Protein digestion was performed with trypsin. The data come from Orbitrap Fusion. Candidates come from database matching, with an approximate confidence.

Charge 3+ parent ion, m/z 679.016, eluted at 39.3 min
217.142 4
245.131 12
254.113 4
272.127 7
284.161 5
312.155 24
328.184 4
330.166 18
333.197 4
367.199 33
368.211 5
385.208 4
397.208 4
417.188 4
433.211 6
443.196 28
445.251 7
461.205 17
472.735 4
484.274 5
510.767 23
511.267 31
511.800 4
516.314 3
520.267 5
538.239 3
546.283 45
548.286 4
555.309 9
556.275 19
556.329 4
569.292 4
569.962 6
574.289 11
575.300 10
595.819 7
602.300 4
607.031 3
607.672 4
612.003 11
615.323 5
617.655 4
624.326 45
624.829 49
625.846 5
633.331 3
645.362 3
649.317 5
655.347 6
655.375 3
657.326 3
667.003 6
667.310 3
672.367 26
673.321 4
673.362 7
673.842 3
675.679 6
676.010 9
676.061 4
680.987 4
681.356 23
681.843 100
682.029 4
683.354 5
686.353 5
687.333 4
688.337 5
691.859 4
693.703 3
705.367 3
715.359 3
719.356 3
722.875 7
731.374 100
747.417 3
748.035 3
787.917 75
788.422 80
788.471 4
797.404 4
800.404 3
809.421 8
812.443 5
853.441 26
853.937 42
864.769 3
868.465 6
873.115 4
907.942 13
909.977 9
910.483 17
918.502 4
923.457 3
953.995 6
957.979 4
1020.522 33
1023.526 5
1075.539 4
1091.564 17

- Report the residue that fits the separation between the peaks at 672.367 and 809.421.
  Gap 137.054: histidine (H), residue mass 137.059.

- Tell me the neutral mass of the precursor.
  M = (m/z − 1.00728) × 3 = 2034.026 Da.

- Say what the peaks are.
  - y2, 333.197
- y5, 672.367
- y6, 809.421
- y7, 923.457
- y8, 1020.522
- y8++, 510.767
- y9, 1091.564
- y9++, 546.283
- y10++, 595.819
- y11++, 624.326
- y12++, 681.843
- y13++, 731.374
- y14++, 787.917
- y15++, 853.441
- y15+++, 569.292
- y16++, 909.977
- b3, 330.166
- b4, 461.205
- b5, 574.289
- b6, 673.362
- y11-H2O++, 615.323
- y13-NH3++, 722.875
- b3-H2O, 312.155
- b4-H2O, 443.196
- b5-H2O, 556.275
- b6-H2O, 655.347
- b13-H2O++, 673.321
- a4, 433.211
- a6, 645.362
- int LM, 245.131
- int LVD, 328.184
- int LVDG, 385.208
- int PNHPEL, 688.337
- y11++ isotope, 624.829
- y14++ isotope, 788.422
- y15++ isotope, 853.937
- y16++ isotope, 910.483

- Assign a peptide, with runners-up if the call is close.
  ESLMLVDGVAPNHPELWK, probability 0.99